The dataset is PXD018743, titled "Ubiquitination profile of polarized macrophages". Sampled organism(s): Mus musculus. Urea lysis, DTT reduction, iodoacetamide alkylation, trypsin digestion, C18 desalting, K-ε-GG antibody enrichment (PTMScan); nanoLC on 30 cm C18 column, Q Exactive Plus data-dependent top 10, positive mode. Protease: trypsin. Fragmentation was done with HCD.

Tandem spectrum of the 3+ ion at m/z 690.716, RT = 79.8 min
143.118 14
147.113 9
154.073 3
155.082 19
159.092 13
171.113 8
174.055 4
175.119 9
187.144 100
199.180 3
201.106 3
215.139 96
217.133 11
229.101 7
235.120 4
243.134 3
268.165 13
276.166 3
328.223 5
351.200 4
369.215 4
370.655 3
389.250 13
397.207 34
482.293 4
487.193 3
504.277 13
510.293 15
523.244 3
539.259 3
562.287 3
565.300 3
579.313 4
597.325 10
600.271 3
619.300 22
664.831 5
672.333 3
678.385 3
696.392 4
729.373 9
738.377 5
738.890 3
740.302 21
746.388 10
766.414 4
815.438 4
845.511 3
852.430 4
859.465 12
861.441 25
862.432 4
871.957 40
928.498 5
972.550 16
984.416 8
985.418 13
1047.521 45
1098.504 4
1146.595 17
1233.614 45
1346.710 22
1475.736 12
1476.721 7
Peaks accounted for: 175.119 (y1), 276.166 (y2), 389.250 (y3), 504.277 (y4), 619.300 (y5), 861.441 (y6), 1047.521 (y7), 1146.595 (y8), 1233.614 (y9), 1346.710 (y10), 1475.736 (y11), 738.377 (y11^2+), 871.957 (y14^2+), 928.498 (y15^2+), 215.139 (b2), 328.223 (b3), 482.293 (b5), 729.373 (y11-H2O^2+), 187.144 (a2), 143.118 (int GI-CO), 155.082 (int PG), 171.113 (int GI), 243.134 (int IE), 268.165 (int IPG), 397.207 (int PGIE), 510.293 (int PGIEL), 597.325 (int PGIELS), 159.092 (immonium W)
Proposed sequence: TLIPGIELSVWK(+114.04)DDLTR - secure
PTMs: a diglycine remnant of ubiquitin on K12 | Molecular formula: C93H152N24O29 | Theoretical neutral mass: 2069.1157 Da | Share of listed intensity explained: 75% | Bond coverage: 14 of 16 | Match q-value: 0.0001 | Protein: Protein mono-ADP-ribosyltransferase PARP9 (Parp9, Q8CAS9) | Position in protein: 115-131 | Species: Mus musculus